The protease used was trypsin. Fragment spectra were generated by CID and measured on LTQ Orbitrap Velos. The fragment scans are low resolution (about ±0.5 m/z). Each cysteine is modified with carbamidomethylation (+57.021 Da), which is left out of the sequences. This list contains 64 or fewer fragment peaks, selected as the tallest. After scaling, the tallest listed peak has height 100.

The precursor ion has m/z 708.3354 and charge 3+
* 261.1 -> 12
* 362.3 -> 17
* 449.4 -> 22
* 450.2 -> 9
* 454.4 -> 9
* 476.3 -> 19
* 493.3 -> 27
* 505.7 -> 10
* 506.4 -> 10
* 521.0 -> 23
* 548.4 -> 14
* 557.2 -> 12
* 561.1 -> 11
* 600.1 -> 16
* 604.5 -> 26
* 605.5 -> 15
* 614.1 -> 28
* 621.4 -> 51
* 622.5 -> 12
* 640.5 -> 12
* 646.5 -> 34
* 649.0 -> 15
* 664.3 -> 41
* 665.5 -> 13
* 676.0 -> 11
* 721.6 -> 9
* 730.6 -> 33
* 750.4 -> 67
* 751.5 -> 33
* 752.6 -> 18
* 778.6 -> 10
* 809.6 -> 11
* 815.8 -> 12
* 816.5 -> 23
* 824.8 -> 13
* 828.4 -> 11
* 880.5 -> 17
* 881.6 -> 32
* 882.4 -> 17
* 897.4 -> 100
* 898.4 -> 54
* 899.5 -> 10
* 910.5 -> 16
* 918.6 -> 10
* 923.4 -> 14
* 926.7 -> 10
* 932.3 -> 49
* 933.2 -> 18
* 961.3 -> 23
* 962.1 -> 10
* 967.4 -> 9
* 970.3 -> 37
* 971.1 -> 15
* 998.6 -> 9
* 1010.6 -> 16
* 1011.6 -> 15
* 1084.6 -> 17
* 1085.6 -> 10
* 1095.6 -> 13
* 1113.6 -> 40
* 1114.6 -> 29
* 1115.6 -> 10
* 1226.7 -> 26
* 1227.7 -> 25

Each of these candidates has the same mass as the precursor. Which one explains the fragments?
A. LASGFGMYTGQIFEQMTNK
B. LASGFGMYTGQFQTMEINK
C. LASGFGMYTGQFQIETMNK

Candidate A, LASGFGMYTGQIFEQMTNK.

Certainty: 0.99
Fragment annotation: 261.1: y2, 362.3: y3, 493.3: y4, 621.4: y5, 750.4: y6, 897.4: y7, 449.4: y7^2, 1010.6: y8, 649.0: y11^2, 730.6: y12^2, 926.7: y16^2, 970.3: y17^2, 476.3: b5, 664.3: b7, 1113.6: b11, 1226.7: b12, 614.1: b12^2, 881.6: b16^2, 932.3: b17^2, 910.5: b9-H2O, 1095.6: b11-H2O, 548.4: b11-H2O^2, 622.5: y5 13C, 665.5: b7 13C, 751.5: y6 13C, 898.4: y7 13C, 1114.6: b11 13C, 1227.7: b12 13C